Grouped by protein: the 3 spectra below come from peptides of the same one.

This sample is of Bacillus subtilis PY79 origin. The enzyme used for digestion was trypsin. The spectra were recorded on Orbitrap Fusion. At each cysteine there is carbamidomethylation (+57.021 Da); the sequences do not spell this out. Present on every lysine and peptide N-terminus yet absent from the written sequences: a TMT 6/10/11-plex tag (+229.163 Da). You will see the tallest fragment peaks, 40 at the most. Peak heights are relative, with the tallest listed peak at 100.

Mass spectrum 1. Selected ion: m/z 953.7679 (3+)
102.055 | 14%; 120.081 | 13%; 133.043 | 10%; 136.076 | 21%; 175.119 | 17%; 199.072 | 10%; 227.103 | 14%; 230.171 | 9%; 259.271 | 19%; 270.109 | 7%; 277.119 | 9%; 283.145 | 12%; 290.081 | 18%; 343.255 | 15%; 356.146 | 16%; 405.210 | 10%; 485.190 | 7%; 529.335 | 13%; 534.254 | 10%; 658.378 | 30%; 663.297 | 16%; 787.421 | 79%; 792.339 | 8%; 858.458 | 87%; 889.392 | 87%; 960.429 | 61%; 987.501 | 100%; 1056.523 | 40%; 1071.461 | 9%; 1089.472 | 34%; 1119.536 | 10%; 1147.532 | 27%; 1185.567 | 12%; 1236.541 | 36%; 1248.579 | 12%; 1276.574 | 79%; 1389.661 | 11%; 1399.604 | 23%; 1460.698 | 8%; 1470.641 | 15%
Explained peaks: {"175.12": "y1 +R", "405.21": "y3 +TE", "534.25": "y4 +E", "663.30": "y5 +E", "792.34": "y6 +E", "889.39": "y7 +P", "960.43": "y8 +A", "1089.47": "y9 +E", "1236.54": "y10 +F", "1399.60": "y11 +Y", "1470.64": "y12 +A", "343.26": "b1 +I", "529.34": "b2 +W", "658.38": "b3 +E", "787.42": "b4 +E", "858.46": "b5 +A", "987.50": "b6 +E", "1147.53": "b7 +C", "1276.57": "b8 +E", "1389.66": "b9 +I", "1460.70": "b10 +A", "1071.46": "y9-H2O", "1119.54": "a7", "1248.58": "a8", "227.10": "internal PE", "277.12": "internal FE", "290.08": "internal EC", "356.15": "internal PEE", "485.19": "internal PEEE", "102.06": "immonium E", "120.08": "immonium F", "133.04": "immonium C(cam)", "136.08": "immonium Y", "230.17": "tag ion"}
Suggested sequence: IWEEAECEIAYFEAPEEETER
How sure: 0.99

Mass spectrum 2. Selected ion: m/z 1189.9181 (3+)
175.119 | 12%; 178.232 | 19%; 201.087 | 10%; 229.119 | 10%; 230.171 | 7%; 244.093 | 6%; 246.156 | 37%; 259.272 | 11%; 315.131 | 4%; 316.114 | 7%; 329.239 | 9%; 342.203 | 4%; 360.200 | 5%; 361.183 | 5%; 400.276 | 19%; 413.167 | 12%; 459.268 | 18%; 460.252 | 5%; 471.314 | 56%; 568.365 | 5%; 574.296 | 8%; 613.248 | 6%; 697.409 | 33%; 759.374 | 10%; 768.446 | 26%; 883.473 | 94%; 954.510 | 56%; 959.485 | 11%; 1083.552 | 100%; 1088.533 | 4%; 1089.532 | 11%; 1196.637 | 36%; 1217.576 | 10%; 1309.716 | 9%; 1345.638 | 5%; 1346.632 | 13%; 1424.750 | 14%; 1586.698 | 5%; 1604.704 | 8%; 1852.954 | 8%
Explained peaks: {"175.12": "y1 +R", "246.16": "y2 +A", "360.20": "y3 +N", "459.27": "y4 +V", "574.30": "y5 +D", "759.37": "y7 +NA", "959.49": "y9 +SL", "1088.53": "y10 +E", "1217.58": "y11 +E", "1345.64": "y13 +GA", "329.24": "b1 +V", "400.28": "b2 +A", "471.31": "b3 +A", "568.37": "b4 +P", "697.41": "b5 +E", "768.45": "b6 +A", "883.47": "b7 +D", "954.51": "b8 +A", "1083.55": "b9 +E", "1196.64": "b10 +L", "1309.72": "b11 +I", "1424.75": "b12 +D", "1586.70": "y15-NH3", "201.09": "internal EA", "229.12": "internal ID", "244.09": "internal DQ", "315.13": "internal DQA", "316.11": "internal EAD", "342.20": "internal LID", "413.17": "internal PEAD", "613.25": "internal PEADAE", "230.17": "tag ion"}
Suggested sequence: VAAPEADAELIDLDQAIEEGAEESLNADVNAR
How sure: 0.99

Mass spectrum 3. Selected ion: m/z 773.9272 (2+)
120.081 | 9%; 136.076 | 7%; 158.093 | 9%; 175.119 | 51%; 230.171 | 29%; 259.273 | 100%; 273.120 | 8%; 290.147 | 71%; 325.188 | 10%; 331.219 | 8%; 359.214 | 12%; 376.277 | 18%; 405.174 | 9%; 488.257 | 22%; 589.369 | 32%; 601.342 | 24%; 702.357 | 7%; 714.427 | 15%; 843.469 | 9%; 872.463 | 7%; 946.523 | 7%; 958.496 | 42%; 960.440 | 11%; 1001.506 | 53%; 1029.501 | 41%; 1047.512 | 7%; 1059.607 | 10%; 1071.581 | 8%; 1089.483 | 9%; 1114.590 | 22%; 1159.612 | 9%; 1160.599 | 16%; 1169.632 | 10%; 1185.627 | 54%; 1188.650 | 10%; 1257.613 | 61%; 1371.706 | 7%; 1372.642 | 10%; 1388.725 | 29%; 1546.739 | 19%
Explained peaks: {"175.12": "y1 +R", "589.37": "y5", "946.52": "y8 +IED", "1059.61": "y9 +I", "1188.65": "y10 +E", "359.21": "b1 +E", "488.26": "b2 +E", "601.34": "b3 +I", "714.43": "b4 +I", "843.47": "b5 +E", "958.50": "b6 +D", "1071.58": "b7 +L", "158.09": "y1-NH3", "331.22": "a1", "230.17": "tag ion"}
Suggested sequence: EEIIEDLTISR
How sure: 0.99

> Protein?
Surfactin synthase subunit 1 (srfAA, P27206).